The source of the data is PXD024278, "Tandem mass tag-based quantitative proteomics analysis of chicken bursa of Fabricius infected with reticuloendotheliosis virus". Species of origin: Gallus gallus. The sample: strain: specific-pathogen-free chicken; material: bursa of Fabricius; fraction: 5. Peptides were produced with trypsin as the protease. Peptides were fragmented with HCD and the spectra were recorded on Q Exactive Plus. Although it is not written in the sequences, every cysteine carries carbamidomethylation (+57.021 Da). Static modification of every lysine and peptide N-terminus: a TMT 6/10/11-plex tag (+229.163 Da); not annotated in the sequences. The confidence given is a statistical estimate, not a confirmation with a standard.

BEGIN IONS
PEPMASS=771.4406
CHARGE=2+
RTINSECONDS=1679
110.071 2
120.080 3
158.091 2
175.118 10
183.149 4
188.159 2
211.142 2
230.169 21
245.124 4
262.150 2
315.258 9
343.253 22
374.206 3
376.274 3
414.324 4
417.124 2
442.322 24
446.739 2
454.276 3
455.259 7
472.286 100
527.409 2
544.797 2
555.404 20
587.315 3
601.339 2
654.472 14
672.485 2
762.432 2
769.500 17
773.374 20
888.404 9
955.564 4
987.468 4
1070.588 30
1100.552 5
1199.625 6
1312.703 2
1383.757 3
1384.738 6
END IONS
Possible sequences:
1. LVIVN[Deamidated]GEDPLSR (very strong, 99%)
PTMs: deamidation on N5
Intensity explained: 92%
Cleavages seen: 9 of 11
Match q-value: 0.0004
Protein: 3'-5' exoribonuclease (POLR2A, A0A8V0X8E6)
Taxon: Gallus gallus
Stretches of unproven order: G6-E7, P9-L10
Peak assignments: 472.286 -> y(4); 1070.588 -> b(8); 442.322 -> b(2); 343.253 -> b(1); 230.169 -> whole tag; 773.374 -> y(7); 555.404 -> b(3); 769.500 -> b(5); 654.472 -> b(4); 175.118 -> y(1); 888.404 -> y(8); 315.258 -> a(1); 455.259 -> y(4)-NH3; 1199.625 -> y(11); 1100.552 -> y(10); 987.468 -> y(9); 414.324 -> a(2); 183.149 -> int. PL-CO; 245.124 -> y(2)-NH3; 955.564 -> b(7); 454.276 -> y(4)-H2O; 587.315 -> y(5); 211.142 -> int. PL; 527.409 -> a(3); 417.124 -> int. N[Deamidated]GED; 762.432 -> parent-H2O++; 158.091 -> y(1)-NH3; 262.150 -> y(2)